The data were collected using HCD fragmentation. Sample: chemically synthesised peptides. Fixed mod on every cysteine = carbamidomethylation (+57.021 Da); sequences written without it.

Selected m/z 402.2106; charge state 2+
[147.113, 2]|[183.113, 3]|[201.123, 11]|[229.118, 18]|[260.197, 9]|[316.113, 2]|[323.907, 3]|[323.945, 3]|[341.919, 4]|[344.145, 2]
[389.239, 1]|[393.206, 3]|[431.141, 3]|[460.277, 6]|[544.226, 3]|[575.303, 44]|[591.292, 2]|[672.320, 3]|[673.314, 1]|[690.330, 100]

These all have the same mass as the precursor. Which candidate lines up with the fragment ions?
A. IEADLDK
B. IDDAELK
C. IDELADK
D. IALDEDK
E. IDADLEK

IDDAELK, listed as B.

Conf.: 99%
Marked peaks:
147.113 y1
201.123 a2
229.118 b2
260.197 y2
316.113 int DAE
344.145 b3
389.239 y3
393.206 prec-H2O^2
431.141 int DDAE
460.277 y4
544.226 b5
575.303 y5
672.320 y6-H2O
690.330 y6